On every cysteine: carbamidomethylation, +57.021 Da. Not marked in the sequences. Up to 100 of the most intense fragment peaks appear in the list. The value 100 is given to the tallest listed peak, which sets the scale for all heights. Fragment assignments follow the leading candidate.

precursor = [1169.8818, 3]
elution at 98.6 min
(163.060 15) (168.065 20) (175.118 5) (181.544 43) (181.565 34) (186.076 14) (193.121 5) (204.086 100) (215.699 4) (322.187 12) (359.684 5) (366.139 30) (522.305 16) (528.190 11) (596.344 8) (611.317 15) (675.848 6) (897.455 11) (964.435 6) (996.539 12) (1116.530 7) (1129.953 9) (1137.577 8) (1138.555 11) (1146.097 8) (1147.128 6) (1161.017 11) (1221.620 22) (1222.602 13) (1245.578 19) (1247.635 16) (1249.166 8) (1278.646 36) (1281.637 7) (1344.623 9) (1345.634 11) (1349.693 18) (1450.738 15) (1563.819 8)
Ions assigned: 204.086 -> HexNAc oxonium, 1278.646 -> y11, 366.139 -> HexHexNAc oxonium, 1221.620 -> y10, 168.065 -> HexNAc-2H2O oxonium, 1349.693 -> y12, 522.305 -> y4, 1247.635 -> Y1 2+, 611.317 -> y10 2+, 1450.738 -> y13, 186.076 -> HexNAc-H2O oxonium, 996.539 -> b10-NH3, 322.187 -> y2, 897.455 -> y7, 528.190 -> Hex2HexNAc oxonium, 596.344 -> b6-H2O, 1563.819 -> y14, 1146.097 -> Y0 2+, 175.118 -> y1
Rank 1: VSINTVN(HexNAc2Hex5)LTAGPQVM(ox)EVTVFR, probability 90%
Modified residues: an N-glycan of composition HexNAc2Hex5 on N7 and oxidation on M15 | Protein match: Transmembrane glycoprotein NMB (Gpnmb, Q99P91) | Location: 194-214 | Measured neutral mass: 3506.624 Da | Residues the ladder does not order: V1-N7, P12-V14, M15-V17, T18-V19

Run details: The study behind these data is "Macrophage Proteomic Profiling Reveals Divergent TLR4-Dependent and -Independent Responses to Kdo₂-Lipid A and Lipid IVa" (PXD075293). Source species: Mus musculus. The sample: strain: immortalized bone-marrow-derived macrophages (iBMDM); material: cells; genotype: wild type; treatment: Pam3CSK4 priming then transfected Kdo2-lipid A (double stimulation); time: 6 h priming then 24 h transfection. Digestion: trypsin. Spectra were recorded on LTQ Orbitrap Elite using HCD fragmentation.